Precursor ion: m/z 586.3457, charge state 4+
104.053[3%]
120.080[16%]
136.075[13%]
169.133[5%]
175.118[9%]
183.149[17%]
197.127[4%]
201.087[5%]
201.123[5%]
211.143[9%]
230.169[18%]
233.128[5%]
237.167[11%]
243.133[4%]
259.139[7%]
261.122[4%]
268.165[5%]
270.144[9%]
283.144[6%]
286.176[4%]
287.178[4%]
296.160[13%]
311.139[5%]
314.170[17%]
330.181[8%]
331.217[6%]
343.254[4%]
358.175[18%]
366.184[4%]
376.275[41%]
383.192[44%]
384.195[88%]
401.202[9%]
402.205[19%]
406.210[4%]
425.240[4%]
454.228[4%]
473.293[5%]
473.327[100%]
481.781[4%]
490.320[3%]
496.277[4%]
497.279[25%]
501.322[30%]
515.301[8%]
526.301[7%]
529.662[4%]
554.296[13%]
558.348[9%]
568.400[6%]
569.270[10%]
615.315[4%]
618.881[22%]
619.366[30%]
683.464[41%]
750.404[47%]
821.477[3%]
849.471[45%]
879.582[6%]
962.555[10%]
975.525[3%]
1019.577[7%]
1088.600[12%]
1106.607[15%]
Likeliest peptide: (tmt)-LFEMVLGSPPYPVPLPK(tmt)
Estimated confidence: very strong, 99%
Could also be: none
PTMs: a TMT 6/10/11-plex tag on the N-terminus and a TMT 6/10/11-plex tag on K17
Molecular formula: C108[13C]8H182N20[15N]2O26S
Monoisotopic mass: 2341.3525 Da
Intensity explained: 57%
Bond coverage: 12 of 16
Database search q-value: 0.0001
From protein: MICOS complex subunit MIC60 (IMMT, A0ABI7VZU1)
Protein's organism: Felis catus
Stretches of unproven order: P9-Y11, P12-V13, P14-L15
Annotation:
imm M 104.053
imm F 120.080
imm Y 136.075
int(PV-CO) 169.133
int(PL-CO) 183.149
int(PV) 197.127
int(PL) 211.143
intact tag 230.169
int(PY-CO) 233.128
y2++ 237.167
int(PY) 261.122
b1+ 343.254
int(PPY) 358.175
y1+ 376.275
y2+ 473.327
b2+ 490.320
int(PPYPV) 554.296
y3-H2O+ 568.400
y9++ 618.881
b3+ 619.366
y4+ 683.464
b4+ 750.404
a5+ 821.477
b5+ 849.471
y6+ 879.582
b6+ 962.555
b7+ 1019.577
b8-H2O+ 1088.600
b8+ 1106.607

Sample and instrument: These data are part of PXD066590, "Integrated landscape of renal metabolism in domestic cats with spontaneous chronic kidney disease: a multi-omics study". This one is from Felis catus. Experimental condition: material: kidney cortex. Digestion was done with trypsin. Recorded on Orbitrap Fusion Lumos.